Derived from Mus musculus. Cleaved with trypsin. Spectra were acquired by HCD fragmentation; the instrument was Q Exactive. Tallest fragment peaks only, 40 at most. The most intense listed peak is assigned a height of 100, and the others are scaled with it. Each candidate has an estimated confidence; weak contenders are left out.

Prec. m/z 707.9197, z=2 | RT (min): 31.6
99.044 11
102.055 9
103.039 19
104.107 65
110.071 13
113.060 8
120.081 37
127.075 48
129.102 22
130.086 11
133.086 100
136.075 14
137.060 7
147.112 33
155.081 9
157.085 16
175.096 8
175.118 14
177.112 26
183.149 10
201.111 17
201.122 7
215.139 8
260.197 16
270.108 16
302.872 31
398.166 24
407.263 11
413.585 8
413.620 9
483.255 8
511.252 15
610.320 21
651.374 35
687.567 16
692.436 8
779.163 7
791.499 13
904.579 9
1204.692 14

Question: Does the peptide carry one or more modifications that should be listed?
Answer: No modification to report.

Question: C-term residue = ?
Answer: Lysine (K)

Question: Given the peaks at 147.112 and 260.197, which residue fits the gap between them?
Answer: Observed 113.085, residue mass 113.084, matched to leucine or isoleucine (L/I).

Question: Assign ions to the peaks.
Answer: 147.112: y1 | 260.197: y2 | 407.263: y3 | 692.436: y6 | 791.499: y7 | 904.579: y8 | 1204.692: y11 | 651.374: y12(2+) | 511.252: b5 | 129.102: y1-H2O | 130.086: y1-NH3 | 183.149: a2 | 483.255: a5 | 270.108: PGD internal | 398.166: PGDQ internal | 610.320: PGDQIV internal | 120.081: F immonium

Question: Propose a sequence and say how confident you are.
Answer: IPGDQIVSVVFIK
Certainty: confident, 99%
Also possible: -

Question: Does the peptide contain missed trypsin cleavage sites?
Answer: No site was missed.

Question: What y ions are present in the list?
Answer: y1, y2, y3, y6, y7, y8, y11 and y12.

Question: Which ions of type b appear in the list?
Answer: b5.

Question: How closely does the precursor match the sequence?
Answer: The m/z should be 707.9189 in theory, so the error is +1.2 ppm.